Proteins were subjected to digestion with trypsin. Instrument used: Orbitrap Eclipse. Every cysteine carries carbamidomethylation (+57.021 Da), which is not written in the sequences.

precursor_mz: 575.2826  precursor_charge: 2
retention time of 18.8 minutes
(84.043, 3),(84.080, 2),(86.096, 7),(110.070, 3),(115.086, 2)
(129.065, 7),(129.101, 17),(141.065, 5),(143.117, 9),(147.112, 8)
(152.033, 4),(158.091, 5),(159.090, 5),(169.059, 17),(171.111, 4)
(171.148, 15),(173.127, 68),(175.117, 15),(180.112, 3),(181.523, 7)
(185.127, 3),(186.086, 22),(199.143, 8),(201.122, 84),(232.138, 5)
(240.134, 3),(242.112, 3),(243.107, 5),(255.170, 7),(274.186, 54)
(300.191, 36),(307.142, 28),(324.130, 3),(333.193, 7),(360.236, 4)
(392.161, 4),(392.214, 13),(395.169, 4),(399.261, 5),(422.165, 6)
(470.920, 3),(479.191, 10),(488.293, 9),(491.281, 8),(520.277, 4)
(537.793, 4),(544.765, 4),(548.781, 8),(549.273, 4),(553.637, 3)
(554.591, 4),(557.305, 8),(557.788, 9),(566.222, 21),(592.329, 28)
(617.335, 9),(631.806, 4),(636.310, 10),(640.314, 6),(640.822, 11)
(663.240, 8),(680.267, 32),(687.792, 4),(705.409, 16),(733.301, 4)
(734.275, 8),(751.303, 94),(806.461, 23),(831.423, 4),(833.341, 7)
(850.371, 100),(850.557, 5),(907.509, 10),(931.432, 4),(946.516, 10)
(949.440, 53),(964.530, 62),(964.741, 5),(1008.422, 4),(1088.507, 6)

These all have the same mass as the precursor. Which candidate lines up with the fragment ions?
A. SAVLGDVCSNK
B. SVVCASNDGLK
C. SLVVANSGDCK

Answer: C
Matched b and y ions stand at 1 for A, 2 for B and 12 for C.

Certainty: very high, 99%
Annotated peaks: 147.11 is y1 +K | 307.14 is y2 +C | 422.17 is y3 +D | 479.19 is y4 +G | 566.22 is y5 +S | 680.27 is y6 +N | 751.30 is y7 +A | 850.37 is y8 +V | 949.44 is y9 +V | 201.12 is b2 +SL | 300.19 is b3 +V | 399.26 is b4 +V | 129.10 is y1-H2O | 663.24 is y6-NH3 | 734.28 is y7-NH3 | 833.34 is y8-NH3 | 931.43 is y9-H2O | 173.13 is a2 | 143.12 is int. VA-CO | 158.09 is int. AN-CO | 171.11 is int. VA | 171.15 is int. VV-CO | 186.09 is int. AN | 199.14 is int. VV | 84.08 is immonium K-NH3 | 86.10 is immonium L/I